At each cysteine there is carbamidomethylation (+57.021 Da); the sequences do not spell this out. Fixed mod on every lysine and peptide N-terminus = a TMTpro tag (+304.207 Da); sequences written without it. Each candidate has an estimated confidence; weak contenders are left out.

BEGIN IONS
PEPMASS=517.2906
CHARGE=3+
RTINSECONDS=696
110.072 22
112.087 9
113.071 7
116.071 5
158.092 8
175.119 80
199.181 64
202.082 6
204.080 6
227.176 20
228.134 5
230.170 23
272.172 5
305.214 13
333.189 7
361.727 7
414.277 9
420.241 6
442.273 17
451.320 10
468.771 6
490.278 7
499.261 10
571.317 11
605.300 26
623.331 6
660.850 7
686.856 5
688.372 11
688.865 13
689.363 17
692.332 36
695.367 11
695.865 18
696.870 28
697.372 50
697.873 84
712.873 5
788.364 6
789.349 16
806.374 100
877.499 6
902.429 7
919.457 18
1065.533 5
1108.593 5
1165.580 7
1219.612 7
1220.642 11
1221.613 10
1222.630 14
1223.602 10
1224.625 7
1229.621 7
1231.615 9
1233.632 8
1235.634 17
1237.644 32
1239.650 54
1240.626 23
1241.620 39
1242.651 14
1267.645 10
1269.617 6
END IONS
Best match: HEQEKDR
Match confidence: fairly confident
PTMs: only the fixed ones; Molecular formula: C53[13C]14H110N16[15N]4O21; Explained intensity: 18%; Stretches of unproven order: Q3-E4, K5-D6
Peak identities:
175.119  y1
110.072  imm H
442.273  b1
305.214  tag ion
688.372  b6++
571.317  b2
112.087  imm R-NH3
414.277  a1
158.092  y1-NH3
490.278  y5++
361.727  y3++
1108.593  y6

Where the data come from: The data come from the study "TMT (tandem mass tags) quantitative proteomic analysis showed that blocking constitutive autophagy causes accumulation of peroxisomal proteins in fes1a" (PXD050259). The origin of the sample is Arabidopsis thaliana. Recorded for this sample: material: seedlings; medium: MS solid medium. Protease for the digest: trypsin. Run on Q Exactive HF, fragmented with HCD.